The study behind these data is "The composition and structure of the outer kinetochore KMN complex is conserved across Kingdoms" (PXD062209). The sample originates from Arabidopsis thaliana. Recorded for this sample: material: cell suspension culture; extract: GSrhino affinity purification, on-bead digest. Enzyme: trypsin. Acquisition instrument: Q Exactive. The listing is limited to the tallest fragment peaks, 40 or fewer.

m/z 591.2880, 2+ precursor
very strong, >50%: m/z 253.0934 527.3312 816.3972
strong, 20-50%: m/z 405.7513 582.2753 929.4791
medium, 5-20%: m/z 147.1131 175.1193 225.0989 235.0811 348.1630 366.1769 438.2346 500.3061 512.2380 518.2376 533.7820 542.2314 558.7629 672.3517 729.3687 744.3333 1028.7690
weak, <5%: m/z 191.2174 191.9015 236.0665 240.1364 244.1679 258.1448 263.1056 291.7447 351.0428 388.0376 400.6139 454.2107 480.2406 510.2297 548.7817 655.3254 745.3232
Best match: DHISGPHYQK
Est. probability: 99%
Calculated monoisotopic mass: 1180.5625 Da
Intensity explained: 55%
Bond coverage: 8 of 9
Measured neutral mass: 1180.561 Da
Order not fixed by the main ion series: P6-H7
Assignments: 147.1131 = y(1), 225.0989 = a(2), 235.0811 = b(2)-H2O, 253.0934 = b(2), 258.1448 = y(2)-NH3, 348.1630 = b(3)-H2O, 366.1769 = b(3), 438.2346 = y(3), 454.2107 = b(8)(2+), 510.2297 = b(5), 518.2376 = b(9)(2+), 533.7820 = y(9)(2+), 582.2753 = precursor-H2O(2+), 655.3254 = y(5)-NH3, 672.3517 = y(5), 729.3687 = y(6), 744.3333 = b(7), 816.3972 = y(7), 929.4791 = y(8)